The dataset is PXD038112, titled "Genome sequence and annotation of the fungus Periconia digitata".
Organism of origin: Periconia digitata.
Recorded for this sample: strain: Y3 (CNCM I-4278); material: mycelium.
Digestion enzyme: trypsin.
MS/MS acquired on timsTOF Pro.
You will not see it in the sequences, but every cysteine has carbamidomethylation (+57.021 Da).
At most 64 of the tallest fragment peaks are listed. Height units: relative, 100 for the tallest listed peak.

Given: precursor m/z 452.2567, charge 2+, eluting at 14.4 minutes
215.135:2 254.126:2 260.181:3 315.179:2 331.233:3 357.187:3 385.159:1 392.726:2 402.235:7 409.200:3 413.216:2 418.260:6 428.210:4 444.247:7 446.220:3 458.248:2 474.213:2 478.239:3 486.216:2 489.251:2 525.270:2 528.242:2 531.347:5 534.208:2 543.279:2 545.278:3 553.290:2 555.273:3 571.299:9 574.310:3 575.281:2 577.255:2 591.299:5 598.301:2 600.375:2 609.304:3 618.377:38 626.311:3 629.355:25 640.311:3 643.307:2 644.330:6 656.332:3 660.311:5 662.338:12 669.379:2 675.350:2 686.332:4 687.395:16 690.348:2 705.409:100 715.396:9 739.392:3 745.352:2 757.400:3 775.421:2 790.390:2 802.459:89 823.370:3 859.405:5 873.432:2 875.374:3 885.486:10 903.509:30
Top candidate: TPSSLSALK (0.99)
PTMs: none
Formula: C39H70N10O14
Explained intensity: 63%
Bonds covered: 8 of 8
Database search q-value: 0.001
Organism: Periconia digitata
Observed mass: 902.499 Da
Order not fixed by the main ion series: none
Peaks accounted for: {"331.233": "y3", "392.726": "y8-H2O++", "418.260": "y4", "531.347": "y5", "555.273": "b6-H2O", "600.375": "y6-H2O", "618.377": "y6", "626.311": "b7-H2O", "644.330": "b7", "687.395": "y7-H2O", "705.409": "y7", "739.392": "b8-H2O", "757.400": "b8", "802.459": "y8", "903.509": "precursor"}